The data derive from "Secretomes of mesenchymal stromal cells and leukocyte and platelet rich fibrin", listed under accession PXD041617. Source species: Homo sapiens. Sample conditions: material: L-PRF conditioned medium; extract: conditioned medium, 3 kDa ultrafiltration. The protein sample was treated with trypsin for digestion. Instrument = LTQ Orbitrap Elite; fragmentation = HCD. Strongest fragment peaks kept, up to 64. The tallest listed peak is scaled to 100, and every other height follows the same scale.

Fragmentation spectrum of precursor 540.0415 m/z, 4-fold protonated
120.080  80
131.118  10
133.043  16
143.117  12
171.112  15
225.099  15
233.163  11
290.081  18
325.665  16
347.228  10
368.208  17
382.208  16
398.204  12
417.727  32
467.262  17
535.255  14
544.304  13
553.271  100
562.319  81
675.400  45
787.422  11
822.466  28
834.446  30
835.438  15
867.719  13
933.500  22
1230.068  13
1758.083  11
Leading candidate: HSITNPLAVLC[+57.0215]EFISQSIK
Posterior probability: 0.99
PTMs: carbamidomethylation on C11
Molecular formula: C96H157N25O29S
Precursor mass error: +3.2 ppm
Explained intensity: 84%
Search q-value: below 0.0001
Organism: Homo sapiens
Stretches of unproven order: H1-S2, I3-N5, L10-E12, S15-Q16, S17-K19
Annotation: 347.228: y3, 562.319: y5, 675.400: y6, 822.466: y7, 225.099: b2, 553.271: b5, 325.665: b6++, 382.208: b7++, 834.446: b8, 417.727: b8++, 933.500: b9, 467.262: b9++, 544.304: y5-H2O, 535.255: b5-H2O, 143.117: int AV-CO, 171.112: int AV, 290.081: int C[+57.0215]E, 120.080: F immonium, 133.043: C(cam) immonium